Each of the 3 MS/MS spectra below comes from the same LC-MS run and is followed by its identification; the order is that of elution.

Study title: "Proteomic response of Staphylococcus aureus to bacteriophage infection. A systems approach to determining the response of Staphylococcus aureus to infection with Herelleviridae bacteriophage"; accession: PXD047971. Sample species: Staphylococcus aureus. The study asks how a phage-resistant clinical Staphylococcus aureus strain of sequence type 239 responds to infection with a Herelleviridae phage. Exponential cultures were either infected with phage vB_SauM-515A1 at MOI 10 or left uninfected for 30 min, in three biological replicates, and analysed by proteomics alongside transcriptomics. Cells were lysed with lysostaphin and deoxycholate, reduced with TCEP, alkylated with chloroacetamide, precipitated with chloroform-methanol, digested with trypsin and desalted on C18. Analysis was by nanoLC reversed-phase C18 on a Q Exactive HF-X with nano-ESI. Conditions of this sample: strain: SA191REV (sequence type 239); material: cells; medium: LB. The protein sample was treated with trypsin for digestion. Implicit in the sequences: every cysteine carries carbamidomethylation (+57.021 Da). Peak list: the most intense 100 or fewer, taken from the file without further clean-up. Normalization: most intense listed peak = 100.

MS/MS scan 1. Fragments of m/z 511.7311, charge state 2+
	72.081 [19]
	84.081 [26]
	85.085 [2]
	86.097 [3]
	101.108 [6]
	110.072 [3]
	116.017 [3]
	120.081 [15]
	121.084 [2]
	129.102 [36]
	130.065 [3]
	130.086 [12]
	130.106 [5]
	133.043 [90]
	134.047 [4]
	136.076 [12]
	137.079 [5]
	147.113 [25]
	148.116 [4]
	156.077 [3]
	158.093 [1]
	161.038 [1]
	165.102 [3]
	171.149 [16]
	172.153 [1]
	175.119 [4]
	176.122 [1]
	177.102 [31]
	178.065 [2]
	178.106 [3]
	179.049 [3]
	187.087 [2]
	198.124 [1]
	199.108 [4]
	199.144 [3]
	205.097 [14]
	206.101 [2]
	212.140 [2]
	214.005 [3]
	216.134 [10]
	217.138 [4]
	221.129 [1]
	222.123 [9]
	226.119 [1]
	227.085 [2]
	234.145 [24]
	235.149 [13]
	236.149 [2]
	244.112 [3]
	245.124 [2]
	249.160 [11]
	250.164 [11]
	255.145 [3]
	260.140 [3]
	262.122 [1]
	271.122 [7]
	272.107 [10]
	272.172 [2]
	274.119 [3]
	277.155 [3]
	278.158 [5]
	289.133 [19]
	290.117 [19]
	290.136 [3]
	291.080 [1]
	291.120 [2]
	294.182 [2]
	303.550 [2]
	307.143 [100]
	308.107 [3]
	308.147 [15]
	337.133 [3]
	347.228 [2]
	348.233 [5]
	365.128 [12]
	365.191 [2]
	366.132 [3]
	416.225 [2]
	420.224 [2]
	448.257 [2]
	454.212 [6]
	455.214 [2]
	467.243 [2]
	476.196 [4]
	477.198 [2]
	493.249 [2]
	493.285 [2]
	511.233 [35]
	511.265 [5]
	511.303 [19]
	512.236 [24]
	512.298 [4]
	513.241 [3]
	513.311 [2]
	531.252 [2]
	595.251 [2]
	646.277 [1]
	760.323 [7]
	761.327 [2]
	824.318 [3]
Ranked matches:
* VVNDDM[+15.9949]TGR 90%
Mods: oxidation on M6; Precursor neutral mass: 1021.448 Da; Residues whose order the peaks leave open: N3-D4, D5-G8
Peak labels: immonium V = 72.081, a2 = 171.149, y7-CH4SO = 760.323, y1 = 175.119, b2 = 199.144, y7 = 824.318, y7-CH4SO M+1 = 761.327, y4-CH4SO = 416.225, y5 = 595.251, y5-CH4SO = 531.252, a2 M+1 = 172.153, y1-NH3 = 158.093, y6-CH4SO = 646.277, y1 M+1 = 176.122

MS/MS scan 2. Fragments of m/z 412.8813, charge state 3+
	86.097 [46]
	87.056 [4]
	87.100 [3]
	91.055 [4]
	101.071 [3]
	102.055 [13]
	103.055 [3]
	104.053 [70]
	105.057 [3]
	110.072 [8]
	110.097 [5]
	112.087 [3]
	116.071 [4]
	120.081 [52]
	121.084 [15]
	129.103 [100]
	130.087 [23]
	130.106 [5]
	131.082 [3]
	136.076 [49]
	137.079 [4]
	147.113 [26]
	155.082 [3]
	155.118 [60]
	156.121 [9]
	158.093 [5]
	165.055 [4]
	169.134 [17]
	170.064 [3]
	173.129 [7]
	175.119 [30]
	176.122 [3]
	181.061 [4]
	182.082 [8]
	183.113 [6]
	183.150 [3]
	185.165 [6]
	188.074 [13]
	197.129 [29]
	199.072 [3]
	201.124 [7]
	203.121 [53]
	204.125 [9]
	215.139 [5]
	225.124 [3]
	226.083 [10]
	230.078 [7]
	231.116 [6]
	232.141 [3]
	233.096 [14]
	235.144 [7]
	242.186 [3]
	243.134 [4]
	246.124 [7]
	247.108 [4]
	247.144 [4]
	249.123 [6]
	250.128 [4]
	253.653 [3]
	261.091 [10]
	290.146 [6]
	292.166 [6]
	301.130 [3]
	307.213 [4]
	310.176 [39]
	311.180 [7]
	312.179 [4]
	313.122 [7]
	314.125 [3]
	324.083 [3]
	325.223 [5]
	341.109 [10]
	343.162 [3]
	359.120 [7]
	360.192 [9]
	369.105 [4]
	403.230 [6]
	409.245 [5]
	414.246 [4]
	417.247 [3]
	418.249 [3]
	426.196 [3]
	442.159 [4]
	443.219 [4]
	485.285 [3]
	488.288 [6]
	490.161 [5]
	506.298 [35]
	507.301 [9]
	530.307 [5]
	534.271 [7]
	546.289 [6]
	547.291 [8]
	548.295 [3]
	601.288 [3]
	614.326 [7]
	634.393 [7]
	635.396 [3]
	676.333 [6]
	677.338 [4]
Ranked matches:
* MENDIKPVYK 99%
Mods: none; Precursor neutral mass: 1235.622 Da; Residues whose order the peaks leave open: M1-E2, N3-D4
Peak labels: y1-H2O = 129.103, immonium M = 104.053, immonium Y = 136.076, immonium L/I = 86.097, y2 = 310.176, y4 = 506.298, y1 = 147.113, y1-NH3 = 130.087, a2 = 233.096, immonium E = 102.055, END-H2O internal = 341.109, b2 = 261.091, y4 M+1 = 507.301, PVY internal = 360.192, END internal = 359.120, y5 = 634.393, y2 M+1 = 311.180, y2-H2O = 292.166, y4-H2O = 488.288, b4 = 490.161, KPV internal = 325.223, y3 = 409.245, y1-H2O M+1 = 130.106, immonium N = 87.056, immonium Y M+1 = 137.079, NDI internal = 343.162, y4(2+) = 253.653, immonium M M+1 = 105.057, immonium L/I M+1 = 87.100, y5 M+1 = 635.396

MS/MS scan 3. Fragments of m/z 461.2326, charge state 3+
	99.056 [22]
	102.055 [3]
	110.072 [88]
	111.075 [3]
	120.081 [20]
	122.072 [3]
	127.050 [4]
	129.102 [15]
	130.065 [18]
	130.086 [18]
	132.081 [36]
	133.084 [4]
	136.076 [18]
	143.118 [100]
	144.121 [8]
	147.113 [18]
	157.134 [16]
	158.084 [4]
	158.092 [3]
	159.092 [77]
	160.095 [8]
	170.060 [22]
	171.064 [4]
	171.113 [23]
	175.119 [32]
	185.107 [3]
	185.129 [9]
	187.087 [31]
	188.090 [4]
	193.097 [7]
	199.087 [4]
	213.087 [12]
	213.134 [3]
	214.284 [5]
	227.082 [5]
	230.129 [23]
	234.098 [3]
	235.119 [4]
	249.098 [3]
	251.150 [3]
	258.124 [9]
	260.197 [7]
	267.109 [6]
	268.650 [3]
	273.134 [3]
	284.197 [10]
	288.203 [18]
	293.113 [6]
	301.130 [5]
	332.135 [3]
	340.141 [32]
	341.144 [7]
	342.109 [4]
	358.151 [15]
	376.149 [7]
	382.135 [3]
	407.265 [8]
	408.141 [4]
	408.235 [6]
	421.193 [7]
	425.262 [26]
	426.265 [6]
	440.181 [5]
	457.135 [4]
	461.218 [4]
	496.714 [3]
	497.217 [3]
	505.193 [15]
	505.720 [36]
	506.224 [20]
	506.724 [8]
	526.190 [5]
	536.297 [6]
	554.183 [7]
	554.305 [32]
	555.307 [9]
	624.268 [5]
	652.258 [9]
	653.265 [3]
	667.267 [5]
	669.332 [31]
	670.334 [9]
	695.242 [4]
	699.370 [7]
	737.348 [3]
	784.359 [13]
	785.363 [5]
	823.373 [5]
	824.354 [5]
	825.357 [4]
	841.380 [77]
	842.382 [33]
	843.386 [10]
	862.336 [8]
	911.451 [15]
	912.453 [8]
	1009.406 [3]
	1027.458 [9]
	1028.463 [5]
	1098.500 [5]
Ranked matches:
* GIIAWGDDEHLR 99%
Mods: none; Precursor neutral mass: 1380.676 Da; Residues whose order the peaks leave open: G1-I2
Peak labels: a2 = 143.118, immonium H = 110.072, y7 = 841.380, immonium W = 159.092, y8-NH3(2+) = 505.720, y7 M+1 = 842.382, y1 = 175.119, y4 = 554.305, y5 = 669.332, y3 = 425.262, AW-CO internal = 230.129, b2 = 171.113, y8-NH3(2+) M+1 = 506.224, y2 = 288.203, IA-CO internal = 157.134, y6 = 784.359, y7 M+2 = 843.386, b3 = 284.197, y8 = 1027.458, y5 M+1 = 670.334, AW internal = 258.124, IA internal = 185.129, y4 M+1 = 555.307, a2 M+1 = 144.121, immonium W M+1 = 160.095, y8-NH3(2+) M+2 = 506.724, y7(2+) = 421.193, y4-H2O = 536.297, y3-NH3 = 408.235, y3 M+1 = 426.265, EH internal = 267.109, y8 M+1 = 1028.463, y7-NH3 = 824.354, y9 = 1098.500, y6 M+1 = 785.363, y7-H2O = 823.373, y7-NH3 M+1 = 825.357, immonium E = 102.055, DEH internal = 382.135, EH-H2O internal = 249.098, y4-H2O(2+) = 268.650, immonium H M+1 = 111.075, y3(2+) = 213.134, HL internal = 251.150, y1-NH3 = 158.092